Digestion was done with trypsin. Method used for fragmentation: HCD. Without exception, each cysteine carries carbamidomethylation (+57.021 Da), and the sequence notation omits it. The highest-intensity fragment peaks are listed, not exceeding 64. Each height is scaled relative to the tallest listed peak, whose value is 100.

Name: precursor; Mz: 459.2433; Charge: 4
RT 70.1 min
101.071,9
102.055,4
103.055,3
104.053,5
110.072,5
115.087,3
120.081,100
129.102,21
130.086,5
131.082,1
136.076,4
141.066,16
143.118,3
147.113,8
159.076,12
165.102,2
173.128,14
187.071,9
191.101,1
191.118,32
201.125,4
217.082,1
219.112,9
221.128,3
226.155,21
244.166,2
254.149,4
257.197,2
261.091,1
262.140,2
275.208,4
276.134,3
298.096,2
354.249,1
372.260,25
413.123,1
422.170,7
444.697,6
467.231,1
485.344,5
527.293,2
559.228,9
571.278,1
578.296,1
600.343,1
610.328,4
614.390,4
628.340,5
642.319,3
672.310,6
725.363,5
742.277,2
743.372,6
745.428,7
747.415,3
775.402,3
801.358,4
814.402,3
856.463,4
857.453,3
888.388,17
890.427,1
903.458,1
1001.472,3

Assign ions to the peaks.
147.11,y(1)
275.21,y(2)
372.26,y(3)
485.34,y(4)
614.39,y(5)
745.43,y(6)
187.07,b(2)
642.32,b(6)
814.40,b(8)
129.10,y(1)-H2O
130.09,y(1)-NH3
257.20,y(2)-H2O
354.25,y(3)-H2O
856.46,y(7)-NH3
159.08,a(2)
226.16,int(PK)
261.09,int(ME)
276.13,int(FQ)
101.07,immonium Q
102.06,immonium E
104.05,immonium M
120.08,immonium F

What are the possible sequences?
ADAVREATFQMELPKK
Posterior probability: 98%

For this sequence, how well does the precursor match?
The mass error is -0.7 ppm, as the calculated m/z is 459.2436.

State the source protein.
Inter-alpha-trypsin inhibitor heavy chain H4 (ITIH4, Q3T052, Bos taurus), residues 62 to 77.

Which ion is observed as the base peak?
Ion: immonium F. m/z: 120.081. Corresponds to the immonium ion of phenylalanine.